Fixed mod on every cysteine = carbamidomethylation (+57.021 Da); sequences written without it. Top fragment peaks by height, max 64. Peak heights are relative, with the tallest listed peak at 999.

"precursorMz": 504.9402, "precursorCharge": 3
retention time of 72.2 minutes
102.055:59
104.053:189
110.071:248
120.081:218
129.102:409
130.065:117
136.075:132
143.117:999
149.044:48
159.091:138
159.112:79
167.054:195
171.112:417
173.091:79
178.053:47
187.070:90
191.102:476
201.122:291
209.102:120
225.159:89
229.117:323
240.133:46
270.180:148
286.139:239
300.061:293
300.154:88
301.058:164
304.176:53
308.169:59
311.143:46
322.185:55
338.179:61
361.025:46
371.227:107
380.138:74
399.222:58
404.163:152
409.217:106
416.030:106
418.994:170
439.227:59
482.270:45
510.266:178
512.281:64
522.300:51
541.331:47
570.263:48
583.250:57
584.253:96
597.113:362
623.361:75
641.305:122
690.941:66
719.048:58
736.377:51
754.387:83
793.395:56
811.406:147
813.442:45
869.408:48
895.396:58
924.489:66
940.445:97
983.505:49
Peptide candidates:
1. GIVEGLMTTVHAITA (good)
Elemental formula: C66H113N17O21S
Calculated monoisotopic mass: 1511.8018 Da
Intensity explained: 40%
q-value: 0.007
Assignments: 143.117 is a2 | 191.102 is y2 | 171.112 is b2 | 110.071 is imm H | 286.139 is internal VEG | 104.053 is imm M | 270.180 is b3 | 371.227 is a4 | 409.217 is internal TVHA | 300.154 is internal EGL | 173.091 is y2-H2O | 512.281 is y5 | 338.179 is internal TVH | 308.169 is internal VHA | 439.227 is internal TTVH | 102.055 is imm E | 399.222 is b4 | 322.185 is internal HAI | 813.442 is y8

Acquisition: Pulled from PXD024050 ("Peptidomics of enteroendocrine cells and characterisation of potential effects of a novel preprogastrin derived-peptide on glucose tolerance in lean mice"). The sample material stems from Mus musculus. Protease treatment was omitted before the peptides were measured. The experiment used Q Exactive as its mass spectrometer.